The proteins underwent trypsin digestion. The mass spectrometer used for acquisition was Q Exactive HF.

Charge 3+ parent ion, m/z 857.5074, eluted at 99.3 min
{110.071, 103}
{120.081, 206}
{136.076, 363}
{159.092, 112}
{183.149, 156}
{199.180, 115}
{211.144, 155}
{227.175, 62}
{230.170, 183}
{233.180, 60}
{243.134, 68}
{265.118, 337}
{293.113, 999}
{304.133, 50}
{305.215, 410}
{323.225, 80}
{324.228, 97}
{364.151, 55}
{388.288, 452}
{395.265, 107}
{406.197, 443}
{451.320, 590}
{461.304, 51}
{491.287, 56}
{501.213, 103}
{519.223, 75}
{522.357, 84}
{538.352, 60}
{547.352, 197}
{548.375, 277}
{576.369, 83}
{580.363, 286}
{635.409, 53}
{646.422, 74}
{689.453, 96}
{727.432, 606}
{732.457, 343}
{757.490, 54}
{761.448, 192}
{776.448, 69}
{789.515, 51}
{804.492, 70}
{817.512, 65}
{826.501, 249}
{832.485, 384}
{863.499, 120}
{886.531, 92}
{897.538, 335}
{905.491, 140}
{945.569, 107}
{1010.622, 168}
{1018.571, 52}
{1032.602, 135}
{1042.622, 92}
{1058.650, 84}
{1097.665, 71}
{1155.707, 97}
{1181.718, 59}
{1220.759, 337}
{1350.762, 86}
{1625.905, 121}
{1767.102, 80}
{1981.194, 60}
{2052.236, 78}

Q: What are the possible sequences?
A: YELIADVNK(+304.21)PIIAVFEK(+304.21)
Estimated confidence: near certain, 99%

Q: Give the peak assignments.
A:
imm(F)	120.081
imm(Y)	136.076
internal PI-CO	183.149
internal LI-CO	199.180
internal PI	211.144
internal LI	227.175
internal EL	243.134
a2	265.118
b2	293.113
tag ion	305.215
internal PII	324.228
internal PIIA	395.265
b3	406.197
y1	451.320
internal NK(+304.21)	547.352
y2	580.363
internal VNK(+304.21)	646.422
y3	727.432
internal NK(+304.21)PI	757.490
internal DVNK(+304.21)	761.448
y4	826.501
y5	897.538
y6	1010.622
y8	1220.759
b9	1350.762
y10	1767.102
y12	1981.194
y13	2052.236

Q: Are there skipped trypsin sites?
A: It has none.

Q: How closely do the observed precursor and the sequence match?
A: Expected m/z 857.5078; deviation -0.5 ppm.

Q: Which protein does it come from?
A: Dedicator of cytokinesis 10 (Dock10, A0ABK0KZN9), residues 1839 to 1855.

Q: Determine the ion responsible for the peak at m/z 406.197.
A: That's b3 at m/z 406.197, in other words the first 3 residues (YEL), charge 1+.